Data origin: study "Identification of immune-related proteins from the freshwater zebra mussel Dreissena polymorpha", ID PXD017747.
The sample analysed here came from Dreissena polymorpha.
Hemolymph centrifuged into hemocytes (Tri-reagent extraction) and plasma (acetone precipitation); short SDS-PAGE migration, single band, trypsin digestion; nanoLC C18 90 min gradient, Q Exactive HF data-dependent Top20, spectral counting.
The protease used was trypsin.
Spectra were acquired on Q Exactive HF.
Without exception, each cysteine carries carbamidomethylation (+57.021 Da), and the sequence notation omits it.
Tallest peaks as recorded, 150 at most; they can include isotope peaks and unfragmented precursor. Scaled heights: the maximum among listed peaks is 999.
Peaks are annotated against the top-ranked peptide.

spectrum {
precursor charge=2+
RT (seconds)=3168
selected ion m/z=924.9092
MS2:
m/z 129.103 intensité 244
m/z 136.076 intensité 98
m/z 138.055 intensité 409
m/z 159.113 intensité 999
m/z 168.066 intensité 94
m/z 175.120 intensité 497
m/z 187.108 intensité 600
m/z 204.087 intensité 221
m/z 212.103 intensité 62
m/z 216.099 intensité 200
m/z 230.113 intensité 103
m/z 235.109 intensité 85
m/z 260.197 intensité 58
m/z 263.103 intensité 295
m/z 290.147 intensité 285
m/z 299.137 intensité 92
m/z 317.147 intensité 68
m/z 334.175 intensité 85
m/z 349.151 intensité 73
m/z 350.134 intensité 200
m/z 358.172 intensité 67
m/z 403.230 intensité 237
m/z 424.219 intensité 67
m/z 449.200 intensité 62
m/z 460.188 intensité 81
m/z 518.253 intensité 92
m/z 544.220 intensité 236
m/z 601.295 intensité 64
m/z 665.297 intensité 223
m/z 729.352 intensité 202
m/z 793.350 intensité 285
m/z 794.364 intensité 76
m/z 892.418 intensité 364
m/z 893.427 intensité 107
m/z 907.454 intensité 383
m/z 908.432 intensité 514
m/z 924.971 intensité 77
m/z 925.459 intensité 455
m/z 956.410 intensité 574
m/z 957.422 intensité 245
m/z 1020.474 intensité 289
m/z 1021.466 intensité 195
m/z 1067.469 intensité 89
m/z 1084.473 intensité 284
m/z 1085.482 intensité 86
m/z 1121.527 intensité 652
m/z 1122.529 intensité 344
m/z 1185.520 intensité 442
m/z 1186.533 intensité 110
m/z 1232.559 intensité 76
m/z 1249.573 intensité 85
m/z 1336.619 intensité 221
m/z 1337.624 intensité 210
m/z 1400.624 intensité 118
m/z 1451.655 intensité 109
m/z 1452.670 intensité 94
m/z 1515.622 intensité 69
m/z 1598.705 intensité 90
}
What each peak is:
* 136.076 = immonium Y
* 159.113 = a2
* 175.120 = y1
* 187.108 = b2
* 212.103 = internal-QT-H2O
* 216.099 = internal-SQ
* 230.113 = internal-QT
* 235.109 = internal-FD-CO
* 263.103 = internal-FD
* 290.147 = y2
* 299.137 = internal-SQT-H2O
* 317.147 = internal-SQT
* 334.175 = b3
* 350.134 = internal-FDS
* 358.172 = internal-QTQ
* 403.230 = y3
* 449.200 = b4
* 518.253 = y4
* 601.295 = y5-CH4SO
* 665.297 = y5
* 729.352 = y6-CH4SO
* 793.350 = y6
* 892.418 = y7-CH4SO
* 893.427 = y7-CH4SO iso1
* 956.410 = y7
* 1020.474 = y8-CH4SO
* 1084.473 = y8
* 1085.482 = y8 iso1
* 1121.527 = y9-CH4SO
* 1122.529 = y9-CH4SO iso1
* 1185.520 = y9
* 1186.533 = y9 iso1
* 1249.573 = y10-CH4SO
* 1336.619 = y11-CH4SO
* 1337.624 = y11-CH4SO iso1
* 1400.624 = y11
* 1515.622 = y12
* 1598.705 = y13-CH4SO
Likeliest peptide: SVFDSQTQYQM[Oxidation]DIDR, secure
Monoisotopic mass: 1847.7996 Da | Error: +2.3 ppm | Backbone bonds with an ion: 12 of 14 | Protein: NTR domain-containing protein (DPMN_172131, A0A9D4E2J1) | Organism: Dreissena polymorpha